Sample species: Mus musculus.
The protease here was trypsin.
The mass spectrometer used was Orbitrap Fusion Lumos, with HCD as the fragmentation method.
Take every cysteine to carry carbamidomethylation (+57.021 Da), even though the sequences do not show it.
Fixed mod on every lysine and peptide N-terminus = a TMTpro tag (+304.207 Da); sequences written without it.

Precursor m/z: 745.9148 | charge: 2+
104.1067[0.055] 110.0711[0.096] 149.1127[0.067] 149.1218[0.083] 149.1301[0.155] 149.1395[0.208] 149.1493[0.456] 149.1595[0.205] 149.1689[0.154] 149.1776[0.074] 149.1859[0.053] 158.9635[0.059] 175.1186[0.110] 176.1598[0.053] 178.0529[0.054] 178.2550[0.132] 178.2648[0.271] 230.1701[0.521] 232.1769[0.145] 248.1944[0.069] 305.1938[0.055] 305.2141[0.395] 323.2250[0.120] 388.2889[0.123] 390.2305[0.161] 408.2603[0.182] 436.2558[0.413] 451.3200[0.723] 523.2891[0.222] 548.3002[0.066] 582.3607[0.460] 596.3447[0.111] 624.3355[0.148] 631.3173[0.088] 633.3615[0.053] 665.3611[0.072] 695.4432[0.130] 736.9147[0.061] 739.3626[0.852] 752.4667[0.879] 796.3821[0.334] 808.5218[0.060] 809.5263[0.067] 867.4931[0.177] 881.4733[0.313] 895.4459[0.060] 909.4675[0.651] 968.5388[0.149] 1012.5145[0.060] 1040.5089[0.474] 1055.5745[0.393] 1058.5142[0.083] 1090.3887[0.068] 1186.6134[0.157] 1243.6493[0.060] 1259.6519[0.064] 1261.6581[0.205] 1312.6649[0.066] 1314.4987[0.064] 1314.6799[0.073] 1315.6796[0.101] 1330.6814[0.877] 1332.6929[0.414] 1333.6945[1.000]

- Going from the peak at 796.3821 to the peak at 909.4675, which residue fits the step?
  That is a gap of 113.0854, so it matches leucine or isoleucine (L/I) (residue mass 113.0841).

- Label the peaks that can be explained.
  305.2141 whole tag, 408.2603 a1+, 436.2558 b1+, 451.3200 y1+, 523.2891 b2+, 582.3607 y2+, 596.3447 a3+, 624.3355 b3+, 695.4432 y3+, 736.9147 prec-H2O++, 739.3626 b4+, 752.4667 y4+, 796.3821 b5+, 867.4931 y5+, 881.4733 a6+, 909.4675 b6+, 968.5388 y6+, 1012.5145 a7+, 1040.5089 b7+, 1055.5745 y7+

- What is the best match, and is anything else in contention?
  MSTDGLMK
Probability: 99%
Other possibilities: nothing close

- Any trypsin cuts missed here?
  No site was missed.

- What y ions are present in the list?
  y1, y2, y3, y4, y5, y6 and y7.